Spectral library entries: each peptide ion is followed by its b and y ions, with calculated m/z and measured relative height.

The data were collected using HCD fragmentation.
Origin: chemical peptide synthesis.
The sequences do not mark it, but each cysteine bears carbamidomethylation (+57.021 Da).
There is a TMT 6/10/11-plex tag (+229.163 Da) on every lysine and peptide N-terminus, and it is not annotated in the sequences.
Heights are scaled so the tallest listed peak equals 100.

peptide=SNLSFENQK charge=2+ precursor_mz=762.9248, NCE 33
317.202 50 b(1)
376.276 100 y(1)
431.245 75 b(2)
504.334 50 y(2)
544.329 75 b(3)
618.377 75 y(3)
631.361 75 b(4)
747.420 50 y(4)
778.430 50 b(5)
894.488 50 y(5)
907.472 50 b(6)
981.520 75 y(6)
1021.515 25 b(7)
1094.604 25 y(7)
1149.574 25 b(8)

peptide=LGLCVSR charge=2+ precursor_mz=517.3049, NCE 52
175.119 76 y(1)
262.151 16 y(2)
343.254 31 b(1)
361.219 9 y(3)
400.276 100 b(2)
513.360 55 b(3)
521.250 4 y(4)
634.334 2 y(5)
673.390 12 b(4)
691.356 6 y(6)

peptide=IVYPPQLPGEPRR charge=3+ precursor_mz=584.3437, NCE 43
175.119 23 y(1)
214.640 10 y(3) 2+
343.254 23 b(1)
356.198 16 y(6) 2+
412.741 2 y(7) 2+
428.273 11 y(3)
442.323 61 b(2)
525.296 4 y(9) 2+
557.315 1 y(4)
573.823 4 y(10) 2+
605.386 100 b(3)
614.337 3 y(5)
702.439 2 b(4)
711.390 15 y(6)
824.474 2 y(7)
927.550 3 b(6)
1049.585 2 y(9)

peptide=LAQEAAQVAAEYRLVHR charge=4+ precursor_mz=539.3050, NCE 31
175.119 9 y(1)
312.178 1 y(2)
343.254 5 b(1)
414.291 16 b(2)
422.251 8 y(6) 2+
486.772 3 y(7) 2+
522.291 14 y(8) 2+
524.330 1 y(4)
542.350 25 b(3)
557.809 65 y(9) 2+
607.344 60 y(10) 2+
671.393 100 b(4)
706.891 51 y(12) 2+
742.430 40 b(5)
806.931 6 y(14) 2+
813.467 13 b(6)
941.525 9 b(7)

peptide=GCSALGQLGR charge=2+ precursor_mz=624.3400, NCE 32
175.119 63 y(1)
232.140 14 y(2)
287.192 19 b(1)
345.224 10 y(3)
447.222 20 b(2)
473.283 4 y(4)
530.305 24 y(5)
534.254 16 b(3)
605.291 82 b(4)
643.389 20 y(6)
714.426 19 y(7)
718.376 76 b(5)
775.397 43 b(6)
801.458 27 y(8)
903.456 100 b(7)
961.488 22 y(9)
1016.540 34 b(8)
1073.561 40 b(9)

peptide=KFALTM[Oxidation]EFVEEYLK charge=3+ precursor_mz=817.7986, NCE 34
245.184 2 y(2) 2+
294.218 3 b(1) 2+
326.715 2 y(3) 2+
367.752 8 b(2) 2+
376.276 100 y(1)
403.270 28 b(3) 2+
459.812 28 b(4) 2+
489.360 72 y(2)
510.336 43 b(5) 2+
583.854 26 b(6) 2+
587.428 9 b(1)
648.375 94 b(7) 2+
652.423 71 y(3)
721.910 100 b(8) 2+
734.497 4 b(2)
771.444 58 b(9) 2+
781.466 62 y(4)
805.534 9 b(3)
835.965 35 b(10) 2+
900.486 30 b(11) 2+
910.508 83 y(5)
918.618 10 b(4)
982.018 5 b(12) 2+
1009.577 35 y(6)
1019.665 7 b(5)
1038.560 3 b(13) 2+
1156.645 13 y(7)
1285.688 4 y(8)
1295.743 2 b(7)

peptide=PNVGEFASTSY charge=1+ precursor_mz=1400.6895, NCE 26
441.266 20 b(2)
540.334 51 b(3)
597.356 14 b(4)
726.398 66 b(5)
873.467 69 b(6)
944.504 100 b(7)
960.431 6 y(9)
1031.536 63 b(8)
1132.584 61 b(9)
1219.616 62 b(10)

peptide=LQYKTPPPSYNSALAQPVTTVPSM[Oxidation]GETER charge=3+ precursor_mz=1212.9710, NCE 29
175.119 6 y(1)
343.254 6 b(1)
405.209 4 y(3)
471.313 6 b(2)
496.321 2 b(4) 2+
546.845 16 b(5) 2+
595.371 2 b(6) 2+
634.376 4 b(3)
710.343 10 y(13) 2+
735.940 6 b(9) 2+
817.471 12 b(10) 2+
874.493 20 b(11) 2+
918.009 34 b(12) 2+
922.393 74 y(8)
953.527 78 b(13) 2+
991.634 16 b(4)
1010.069 76 b(14) 2+
1021.462 10 y(9)
1045.588 72 b(15) 2+
1092.682 78 b(5)
1109.617 74 b(16) 2+
1122.510 12 y(10)
1127.536 8 y(21) 2+
1223.557 20 y(11)
1224.589 12 y(23) 2+
1273.116 8 y(24) 2+
1322.626 8 y(12)
1323.639 6 y(25) 2+
1419.678 100 y(13)
1470.872 4 b(9)
1547.737 12 y(14)
1618.774 12 y(15)
1731.858 4 y(16)
1747.978 4 b(11)

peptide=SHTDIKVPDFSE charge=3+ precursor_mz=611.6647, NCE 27
148.060 3 y(1)
235.092 5 y(2)
335.672 5 b(4) 2+
382.161 3 y(3)
392.214 1 b(5) 2+
454.261 2 b(2)
570.843 28 b(6) 2+
594.241 29 y(5)
620.377 100 b(7) 2+
670.336 3 b(4)
693.309 5 y(6)
726.417 20 b(9) 2+
799.951 14 b(10) 2+
843.467 6 b(11) 2+
1050.567 3 y(7)
1163.651 1 y(8)

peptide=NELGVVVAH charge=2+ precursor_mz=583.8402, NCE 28
156.077 100 y(1)
227.114 50 y(2)
326.182 14 y(3)
344.213 2 b(1)
425.251 4 y(4)
473.256 7 b(2)
581.341 1 y(6)
586.340 9 b(3)
643.361 19 b(4)
742.430 61 b(5)
841.498 77 b(6)
940.567 57 b(7)
1011.604 64 b(8)